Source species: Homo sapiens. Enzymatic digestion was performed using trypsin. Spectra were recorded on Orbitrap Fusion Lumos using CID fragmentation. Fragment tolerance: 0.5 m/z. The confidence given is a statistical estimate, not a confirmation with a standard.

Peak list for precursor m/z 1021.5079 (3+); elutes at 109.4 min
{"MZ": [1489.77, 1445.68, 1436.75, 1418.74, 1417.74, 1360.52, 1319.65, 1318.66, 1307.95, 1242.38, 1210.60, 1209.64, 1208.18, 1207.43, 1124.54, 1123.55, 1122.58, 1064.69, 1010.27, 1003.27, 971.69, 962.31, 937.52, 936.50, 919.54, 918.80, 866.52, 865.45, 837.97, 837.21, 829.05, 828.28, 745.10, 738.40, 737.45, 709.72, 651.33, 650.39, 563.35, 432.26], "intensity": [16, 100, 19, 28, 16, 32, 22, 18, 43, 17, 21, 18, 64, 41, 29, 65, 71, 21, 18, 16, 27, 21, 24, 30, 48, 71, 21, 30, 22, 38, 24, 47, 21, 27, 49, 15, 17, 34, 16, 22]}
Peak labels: 432.26: y4, 563.35: y5, 650.39: y6, 865.45: y8, 936.50: y9, 1209.64: y12, 1318.66: b11, 1417.74: b12, 745.10: b13(2+), 1207.43: b22(2+), 837.21: b15-H2O(2+), 918.80: b16-H2O(2+), 737.45: y7 or y14(2+), 1122.58: y11 or b9, 651.33: y6 iso1, 866.52: y8 iso1
Top candidate: [TMT6plex]-QGYSANNGTPVVATTYSVSAQSSMSGIR (confidence 0.90)
Formula: C126[13C]4H209N36[15N]O46S
Theoretical neutral mass: 3061.4978 Da
Precursor error: +1.3 ppm
Protein match: Diphosphoinositol polyphosphate phosphohydrolase 1 (NUDT3, O95989)
Location: 145-172
Measured neutral mass: 3061.502 Da